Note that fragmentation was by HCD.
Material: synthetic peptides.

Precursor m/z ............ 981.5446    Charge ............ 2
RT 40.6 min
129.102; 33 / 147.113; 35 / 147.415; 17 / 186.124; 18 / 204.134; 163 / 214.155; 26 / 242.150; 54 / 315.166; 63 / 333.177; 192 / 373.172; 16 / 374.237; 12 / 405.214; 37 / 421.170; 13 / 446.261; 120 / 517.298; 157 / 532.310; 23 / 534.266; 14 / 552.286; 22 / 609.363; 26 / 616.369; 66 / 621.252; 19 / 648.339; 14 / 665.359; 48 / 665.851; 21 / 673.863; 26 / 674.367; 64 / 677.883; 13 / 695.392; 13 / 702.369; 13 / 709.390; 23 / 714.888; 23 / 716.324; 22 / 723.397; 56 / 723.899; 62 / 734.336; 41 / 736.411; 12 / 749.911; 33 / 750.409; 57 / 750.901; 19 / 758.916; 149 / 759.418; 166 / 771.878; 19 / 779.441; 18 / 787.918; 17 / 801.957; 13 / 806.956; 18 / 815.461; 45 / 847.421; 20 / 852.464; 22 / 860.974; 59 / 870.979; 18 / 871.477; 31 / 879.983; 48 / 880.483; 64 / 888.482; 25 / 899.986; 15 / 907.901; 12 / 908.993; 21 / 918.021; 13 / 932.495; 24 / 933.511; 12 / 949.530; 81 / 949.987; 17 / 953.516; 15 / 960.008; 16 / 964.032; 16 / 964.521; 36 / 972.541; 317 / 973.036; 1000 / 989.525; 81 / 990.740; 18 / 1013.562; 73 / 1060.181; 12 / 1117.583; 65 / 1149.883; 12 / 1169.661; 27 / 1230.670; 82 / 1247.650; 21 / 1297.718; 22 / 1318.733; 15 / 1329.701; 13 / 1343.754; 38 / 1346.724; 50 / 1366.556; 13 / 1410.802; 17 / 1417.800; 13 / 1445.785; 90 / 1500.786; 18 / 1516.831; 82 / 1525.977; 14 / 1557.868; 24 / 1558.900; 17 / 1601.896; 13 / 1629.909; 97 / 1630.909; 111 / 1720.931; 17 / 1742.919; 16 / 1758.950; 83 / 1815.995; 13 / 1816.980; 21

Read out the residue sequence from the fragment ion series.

A precursor at m/z 981.5446 with charge 2+ means a neutral mass of 1961.075 Da.

The y series is read from the C-terminus and starts from water plus a proton (19.018):
y1 147.113: +128.095 = K
y2 204.134: +57.021 = G
y3 333.177: +129.043 = E
y4 446.261: +113.084 = L/I
y5 517.298: +71.037 = A
y6 616.369: +99.071 = V
y(n) 1013.562: +397.193 = an unread stretch
y(n) 1169.661: +156.099 = R
y(n) 1297.718: +128.057 = Q
y(n) 1410.802: +113.084 = L/I
y(n) 1557.868: +147.066 = F
y(n) 1720.931: +163.063 = Y
From the final y ion to the full peptide (MH+): 241.15 = a gap that could be L/I + Q

From the N-terminus, the b series, with one proton (1.007) as its origin:
b2 242.150: +241.143 = a gap that could be L/I + Q
b3 405.214: +163.064 = Y
b4 552.286: +147.072 = F
b5 665.359: +113.073 = L/I
b7 949.530: +284.171 = a gap that could be Q + R
b(n) 1247.650: +298.120 = an unread stretch
b(n) 1346.724: +99.074 = V
b(n) 1445.785: +99.061 = V
b(n) 1516.831: +71.046 = A
b(n) 1629.909: +113.078 = L/I
b(n) 1758.950: +129.041 = E
What remains between the final b ion and the whole peptide (MH+, less water)? 185.12 = a gap that could be G + K

These singly charged ions give only part of the sequence: {241.143}YFLQR{298.120}VVALEGK. L is written for L/I.

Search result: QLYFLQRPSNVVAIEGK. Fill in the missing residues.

QL accounts for the 241.143 gap (calc. 241.143).
PSN accounts for the 298.120 gap (calc. 298.128).
The peptide's calculated mass is 1961.073 Da.

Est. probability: 0.99
Assigned peaks: y1-H2O 129.10, y1 147.11, y2-H2O 186.12, y2 204.13, a2 214.16, b2 242.15, y3-H2O 315.17, y3 333.18, b3 405.21, y4 446.26, y5 517.30, b4-H2O 534.27, b4 552.29, y6 616.37, b5-NH3 648.34, b5 665.36, b11^2+ 673.86, b12-NH3^2+ 714.89, b12^2+ 723.40, b12^2+ iso1 723.90, b13-H2O^2+ 749.91, b13-NH3^2+ 750.41, b13^2+ 758.92, b13^2+ iso1 759.42, y14^2+ 779.44, b14-NH3^2+ 806.96, b14^2+ 815.46, y15-NH3^2+ 852.46, y15^2+ 860.97, b15-H2O^2+ 870.98, b15-NH3^2+ 871.48, b15^2+ 879.98, b15^2+ iso1 880.48, b16-NH3^2+ 899.99, y16-NH3^2+ 908.99, b7-NH3 932.50, b7 949.53, precursor-H2O^2+ 972.54, precursor-NH3^2+ 973.04, y10 1013.56, y11 1169.66, b10 1247.65, y12 1297.72, a11 1318.73, b11-NH3 1329.70, b11 1346.72, y13 1410.80, a12 1417.80, b12 1445.79, b13 1516.83, y14 1557.87, b14 1629.91, b14 iso1 1630.91, y15 1720.93, b15 1758.95, b16 1816.00, y16-NH3 1816.98
Another precursor seems to contribute: EAYEQLLQTENLSAQVK (2+, m/z 982.50): y3 374.24, y5 532.31, b5 621.25, b6 734.34, b7 847.42, y8 888.48, y9 989.53, y10 1117.58, y11 1230.67, y12 1343.75